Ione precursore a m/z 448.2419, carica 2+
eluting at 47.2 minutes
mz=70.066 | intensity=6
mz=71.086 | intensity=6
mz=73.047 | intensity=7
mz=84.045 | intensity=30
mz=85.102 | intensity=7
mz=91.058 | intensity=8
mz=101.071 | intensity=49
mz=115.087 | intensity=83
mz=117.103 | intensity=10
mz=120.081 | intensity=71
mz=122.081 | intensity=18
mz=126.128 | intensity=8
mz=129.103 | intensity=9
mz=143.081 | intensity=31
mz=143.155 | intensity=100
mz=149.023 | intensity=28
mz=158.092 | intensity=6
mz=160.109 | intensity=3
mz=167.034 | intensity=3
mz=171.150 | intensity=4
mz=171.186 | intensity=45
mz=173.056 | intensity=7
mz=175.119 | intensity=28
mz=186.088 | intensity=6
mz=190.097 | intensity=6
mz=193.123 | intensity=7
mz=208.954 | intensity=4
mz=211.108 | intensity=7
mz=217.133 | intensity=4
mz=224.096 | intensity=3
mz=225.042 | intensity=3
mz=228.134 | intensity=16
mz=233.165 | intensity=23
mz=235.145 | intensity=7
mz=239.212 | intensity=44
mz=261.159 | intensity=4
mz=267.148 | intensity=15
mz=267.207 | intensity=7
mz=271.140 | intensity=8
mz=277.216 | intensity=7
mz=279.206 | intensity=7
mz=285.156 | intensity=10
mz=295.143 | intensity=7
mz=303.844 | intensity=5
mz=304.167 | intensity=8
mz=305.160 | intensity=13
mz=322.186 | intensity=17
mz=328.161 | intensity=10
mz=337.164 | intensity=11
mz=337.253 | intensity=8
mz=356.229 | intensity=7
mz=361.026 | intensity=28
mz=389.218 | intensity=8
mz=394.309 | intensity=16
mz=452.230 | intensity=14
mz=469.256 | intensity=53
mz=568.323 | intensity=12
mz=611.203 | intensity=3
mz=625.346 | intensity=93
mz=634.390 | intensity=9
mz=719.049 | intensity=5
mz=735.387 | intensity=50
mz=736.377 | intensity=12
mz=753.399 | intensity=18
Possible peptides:
1. [Carbamyl]-VQGVFFR [highly likely]
Modified residues: carbamylation on the N-terminus
Chemical formula: C42H62N12O10
Calculated monoisotopic mass: 894.4712 Da
Precursor error: -2.2 ppm
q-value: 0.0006
Protein match: Acylphosphatase-1 (Acyp1, P56376)
Observed mass: 894.469 Da
Order taken from the database: none
Annotation:
175.119 y1
322.186 y2
469.256 y3
568.323 y4
625.346 y5
753.399 y6
143.081 b1
271.140 b2
328.161 b3
158.092 y1-NH3
305.160 y2-NH3
452.230 y3-NH3
736.377 y6-NH3
115.087 a1
186.088 int. QG
267.148 int. FF-CO
285.156 int. QGV
295.143 int. FF
304.167 int. GVF
84.045 Q-NH3 immonium
101.071 Q immonium
120.081 F immonium

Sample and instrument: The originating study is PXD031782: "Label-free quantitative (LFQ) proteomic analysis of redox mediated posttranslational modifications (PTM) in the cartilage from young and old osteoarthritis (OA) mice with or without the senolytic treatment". The sample under study is from Mus musculus. The study asks whether intra-articular senolytic treatment (UBX0101, a p53/MDM2 interaction inhibitor) changes oxidative post-translational modifications (advanced glycation and lipoxidation end products) and protein abundance in knee joint cartilage of young and aged mice with surgically induced osteoarthritis. Young (10 week) and aged (19 month) male mice received anterior cruciate ligament transection and then vehicle or UBX0101 injections, and cartilage proteins were analysed by label-free proteomics. Conditions of this sample: strain: C57BL/6; material: knee joint cartilage; health: osteoarthritis (anterior cruciate ligament transection). The digesting enzyme was trypsin. Spectra were acquired on Q Exactive HF.